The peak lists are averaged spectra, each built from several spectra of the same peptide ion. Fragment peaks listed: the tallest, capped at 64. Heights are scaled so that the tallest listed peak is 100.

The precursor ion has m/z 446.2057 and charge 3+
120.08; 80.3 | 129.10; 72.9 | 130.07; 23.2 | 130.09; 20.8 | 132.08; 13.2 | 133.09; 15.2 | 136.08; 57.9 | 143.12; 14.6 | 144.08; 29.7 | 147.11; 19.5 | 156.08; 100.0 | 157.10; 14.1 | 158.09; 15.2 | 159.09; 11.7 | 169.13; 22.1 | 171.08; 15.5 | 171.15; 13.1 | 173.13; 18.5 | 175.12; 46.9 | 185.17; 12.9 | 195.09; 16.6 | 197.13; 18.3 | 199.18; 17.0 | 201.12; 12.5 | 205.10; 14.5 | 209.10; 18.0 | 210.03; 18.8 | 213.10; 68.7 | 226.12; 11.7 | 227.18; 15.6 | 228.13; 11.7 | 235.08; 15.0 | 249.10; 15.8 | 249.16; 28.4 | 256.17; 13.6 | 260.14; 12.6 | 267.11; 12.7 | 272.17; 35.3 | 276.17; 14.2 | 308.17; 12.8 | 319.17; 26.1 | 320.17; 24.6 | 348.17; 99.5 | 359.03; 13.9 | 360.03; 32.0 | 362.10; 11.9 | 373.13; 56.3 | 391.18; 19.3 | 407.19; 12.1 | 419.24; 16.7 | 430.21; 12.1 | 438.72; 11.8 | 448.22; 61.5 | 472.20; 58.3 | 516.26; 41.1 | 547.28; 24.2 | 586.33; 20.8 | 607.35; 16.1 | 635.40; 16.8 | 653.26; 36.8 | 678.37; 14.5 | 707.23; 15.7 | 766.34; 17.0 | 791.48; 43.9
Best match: KYDMDLVVC(cam)GH (prob. 0.99)
Modified residues: carbamidomethylation on C9
Backbone bonds with an ion: 7 of 10
Species: Escherichia coli
Fragment matches: y1 = 156.08, y2 = 213.10, y4 = 472.20, imm. Y = 136.08, y3 = 373.13, b5 = 653.26, y7-18^2 = 391.18, b6 = 766.34, y2-18 = 195.09, b3 = 407.19, internal DMD = 362.10

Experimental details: Sample: Escherichia coli. Fragmentation | HCD.